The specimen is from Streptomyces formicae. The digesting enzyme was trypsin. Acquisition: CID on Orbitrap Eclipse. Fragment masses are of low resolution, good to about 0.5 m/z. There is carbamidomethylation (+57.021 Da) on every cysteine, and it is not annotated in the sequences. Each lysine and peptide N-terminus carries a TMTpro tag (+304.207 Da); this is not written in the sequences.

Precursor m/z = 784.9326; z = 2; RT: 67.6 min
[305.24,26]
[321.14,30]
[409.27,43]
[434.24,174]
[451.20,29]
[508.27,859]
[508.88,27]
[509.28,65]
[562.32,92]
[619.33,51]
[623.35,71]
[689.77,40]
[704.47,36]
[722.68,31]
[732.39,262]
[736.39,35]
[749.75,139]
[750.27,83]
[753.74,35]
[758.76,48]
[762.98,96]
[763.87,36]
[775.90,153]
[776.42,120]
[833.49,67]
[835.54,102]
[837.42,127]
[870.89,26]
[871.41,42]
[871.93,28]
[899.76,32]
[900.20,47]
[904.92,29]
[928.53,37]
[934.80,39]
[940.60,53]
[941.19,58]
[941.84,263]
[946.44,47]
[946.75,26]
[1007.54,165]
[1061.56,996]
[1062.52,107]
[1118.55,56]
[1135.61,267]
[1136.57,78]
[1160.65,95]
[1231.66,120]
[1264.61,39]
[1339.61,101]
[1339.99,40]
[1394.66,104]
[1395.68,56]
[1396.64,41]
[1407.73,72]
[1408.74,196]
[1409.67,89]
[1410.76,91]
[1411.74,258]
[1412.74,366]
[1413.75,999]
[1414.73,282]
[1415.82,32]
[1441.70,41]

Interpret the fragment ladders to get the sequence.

For the precursor at m/z 784.9326 in charge state 2+, the neutral mass is 1567.851 Da.

y-ion series, C-terminus onward, starting at 19.018 (water plus a proton):
y? 409.27: +390.25 = a gap of unknown composition
y? 508.27: +99.00 = V
y? 623.35: +115.08 = D
y? 736.39: +113.04 = L/I
y? 837.42: +101.03 = T
y? 1007.54: +170.12 = a gap that could be A + V, or G + L/I
y? 1135.61: +128.07 = Q
Gap between the last y ion and the whole peptide (MH+): 433.25 = E with the terminal +304.21

We read the b series from the N-terminus, starting from a proton (1.007):
b1 434.24: +433.23 = E with the terminal +304.21
b2 562.32: +128.08 = Q
b3 619.33: +57.01 = G
b4 732.39: +113.06 = L/I
b5 833.49: +101.10 = T
b6 946.44: +112.95 = L/I
b7 1061.56: +115.12 = D
b8 1160.65: +99.09 = V
b9 1231.66: +71.01 = A
b10 1394.66: +163.00 = Y
Spacing between the final b ion and MH+ minus water: 156.19 = R

Result: EQGITIDVAYR, 1567.853 Da (calculated). These steps cannot tell L from I.

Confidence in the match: firm, 99%
Fragment ions:
m/z 409.27: y3+
m/z 508.27: y4+
m/z 623.35: y5+
m/z 736.39: y6+
m/z 837.42: y7+
m/z 1007.54: y9+
m/z 1135.61: y10+
m/z 434.24: b1+
m/z 562.32: b2+
m/z 619.33: b3+
m/z 732.39: b4+
m/z 833.49: b5+
m/z 946.44: b6+
m/z 1061.56: b7+
m/z 1160.65: b8+
m/z 1231.66: b9+
m/z 1394.66: b10+
m/z 321.14: y2-NH3+
m/z 1118.55: y10-NH3+
m/z 928.53: b6-H2O+
m/z 704.47: a4+
m/z 775.90: precursor-H2O++
m/z 1062.52: b7+ isotope
m/z 1136.57: y10+ isotope
m/z 1395.68: b10+ isotope